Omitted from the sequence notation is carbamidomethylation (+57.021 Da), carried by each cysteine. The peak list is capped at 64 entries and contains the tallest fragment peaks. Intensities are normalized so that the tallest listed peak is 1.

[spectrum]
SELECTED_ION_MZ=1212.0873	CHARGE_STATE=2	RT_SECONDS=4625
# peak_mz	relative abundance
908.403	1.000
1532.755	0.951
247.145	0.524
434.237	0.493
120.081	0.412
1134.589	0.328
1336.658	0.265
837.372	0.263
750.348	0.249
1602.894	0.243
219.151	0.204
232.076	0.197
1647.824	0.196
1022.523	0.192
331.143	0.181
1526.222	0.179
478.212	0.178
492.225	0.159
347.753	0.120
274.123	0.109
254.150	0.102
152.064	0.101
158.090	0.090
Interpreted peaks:
y4 434.237
y8 750.348
y9 837.372
y10 908.403
y12 1134.589
y14 1336.658
y16 1532.755
b2 247.145
y1-NH3 158.090
a2 219.151
CA internal 232.076
IC internal 274.123
F immonium 120.081
Interpretation: VFICAWNPVSDLLASGSGDSTAR [high]
PTMs: only the fixed ones
Formula: C105H163N29O35S
Theoretical neutral mass: 2422.1587 Da
Mass error: +0.6 ppm
Matched intensity: 75%
Observed mass: 2422.160 Da
Termini: one end was not made by the enzyme

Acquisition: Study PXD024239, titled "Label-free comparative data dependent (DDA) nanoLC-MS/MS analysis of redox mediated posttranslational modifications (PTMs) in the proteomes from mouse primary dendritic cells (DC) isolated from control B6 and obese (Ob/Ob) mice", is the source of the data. Origin (species): Mus musculus. Proteins were digested with trypsin. The experiment used Q Exactive HF as its mass spectrometer.